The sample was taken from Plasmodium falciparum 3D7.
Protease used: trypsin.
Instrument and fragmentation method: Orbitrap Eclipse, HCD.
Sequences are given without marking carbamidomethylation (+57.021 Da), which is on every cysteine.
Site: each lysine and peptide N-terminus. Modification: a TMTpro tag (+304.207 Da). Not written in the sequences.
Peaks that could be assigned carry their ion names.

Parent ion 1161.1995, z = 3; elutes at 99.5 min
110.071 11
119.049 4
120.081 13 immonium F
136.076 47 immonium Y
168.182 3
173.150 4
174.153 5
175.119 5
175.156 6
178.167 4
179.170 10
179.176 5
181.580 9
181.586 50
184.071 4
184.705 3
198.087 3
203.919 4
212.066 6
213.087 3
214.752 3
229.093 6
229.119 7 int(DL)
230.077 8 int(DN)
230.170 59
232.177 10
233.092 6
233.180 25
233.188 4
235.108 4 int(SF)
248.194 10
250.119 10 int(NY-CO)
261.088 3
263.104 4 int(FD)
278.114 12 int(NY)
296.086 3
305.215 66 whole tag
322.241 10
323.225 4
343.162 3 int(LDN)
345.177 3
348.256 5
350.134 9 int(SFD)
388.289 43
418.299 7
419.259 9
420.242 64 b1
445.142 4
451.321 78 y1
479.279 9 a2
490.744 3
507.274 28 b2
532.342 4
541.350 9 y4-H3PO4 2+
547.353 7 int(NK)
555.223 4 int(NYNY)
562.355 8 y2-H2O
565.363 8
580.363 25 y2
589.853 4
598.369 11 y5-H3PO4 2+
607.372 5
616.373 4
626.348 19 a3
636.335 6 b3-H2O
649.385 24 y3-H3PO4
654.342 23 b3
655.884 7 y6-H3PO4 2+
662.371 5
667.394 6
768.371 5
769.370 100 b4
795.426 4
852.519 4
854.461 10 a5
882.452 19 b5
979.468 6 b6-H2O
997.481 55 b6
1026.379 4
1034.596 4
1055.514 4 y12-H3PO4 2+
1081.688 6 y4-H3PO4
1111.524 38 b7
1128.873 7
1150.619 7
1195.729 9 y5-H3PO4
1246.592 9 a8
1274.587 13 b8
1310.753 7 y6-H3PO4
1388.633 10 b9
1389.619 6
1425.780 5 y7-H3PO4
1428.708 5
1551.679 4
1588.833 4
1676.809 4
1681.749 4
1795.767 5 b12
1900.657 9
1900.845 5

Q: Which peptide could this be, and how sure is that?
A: DSFDLDNYNYEDYDDNKS[+79.9663]EK, 0.99